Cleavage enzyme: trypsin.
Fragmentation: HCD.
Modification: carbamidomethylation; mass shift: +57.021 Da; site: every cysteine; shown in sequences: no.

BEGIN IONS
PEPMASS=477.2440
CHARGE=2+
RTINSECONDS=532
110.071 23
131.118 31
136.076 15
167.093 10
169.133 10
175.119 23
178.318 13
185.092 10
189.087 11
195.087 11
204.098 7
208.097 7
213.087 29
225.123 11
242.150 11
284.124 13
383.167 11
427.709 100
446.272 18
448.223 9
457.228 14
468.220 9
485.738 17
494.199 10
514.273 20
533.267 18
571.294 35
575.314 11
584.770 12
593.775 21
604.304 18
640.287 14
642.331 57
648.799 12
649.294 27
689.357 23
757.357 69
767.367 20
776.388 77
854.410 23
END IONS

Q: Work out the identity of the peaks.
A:
y(1)	175.119
y(4)	514.273
y(5)	571.294
y(6)	642.331
y(7)	757.357
y(8)	854.410
y(8)²⁺	427.709
a(2)	169.133
internal-PDA	284.124

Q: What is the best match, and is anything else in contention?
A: VPDAGPQNR (near certain, 99%)
Probable co-eluting peptide: LQSEGHSNESLAR (3+, m/z 476.57): b(2) 242.150, y(4) 446.272, y(5) 575.314, y(6) 689.357, y(7) 776.388